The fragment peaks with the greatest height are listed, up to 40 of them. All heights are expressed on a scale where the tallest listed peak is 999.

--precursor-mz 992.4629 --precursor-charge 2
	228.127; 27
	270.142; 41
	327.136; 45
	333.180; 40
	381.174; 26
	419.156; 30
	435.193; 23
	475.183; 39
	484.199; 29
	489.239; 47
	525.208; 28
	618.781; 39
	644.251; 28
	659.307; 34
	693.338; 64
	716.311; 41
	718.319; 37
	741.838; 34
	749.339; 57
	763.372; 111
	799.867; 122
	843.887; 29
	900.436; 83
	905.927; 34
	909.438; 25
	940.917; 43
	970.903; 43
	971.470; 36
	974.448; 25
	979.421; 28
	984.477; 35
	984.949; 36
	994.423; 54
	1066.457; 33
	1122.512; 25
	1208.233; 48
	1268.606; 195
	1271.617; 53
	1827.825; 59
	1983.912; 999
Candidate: GVAASTNDPEAAHAMLDSAR
Assignment confidence: good, 90%
Modifications: none | Formula: C80H130N26O31S | Theoretical neutral mass: 1982.9116 Da | Mass error: -0.2 ppm | Bonds covered: 7 of 19 | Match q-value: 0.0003 | Source protein: Talin-2 (Tln2, Q71LX4) | Taxon: Mus musculus
Annotation: 716.311 -> b8, 749.339 -> y14^2, 763.372 -> y7, 799.867 -> y15^2, 900.436 -> y8, 971.470 -> y9, 1268.606 -> y12, 1827.825 -> y18, 1983.912 -> precursor

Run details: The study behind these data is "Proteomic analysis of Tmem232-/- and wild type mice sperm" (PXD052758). Biological source: Mus musculus. Experimental condition: material: sperm from caudal epididymis; time: 8 weeks old; multiplexed genotypes: Tmem232 knockout and wild type. The digest was prepared with trypsin. The experiment used timsTOF Pro as its mass spectrometer. The software merged each recognised isotope cluster into one peak at charge 1.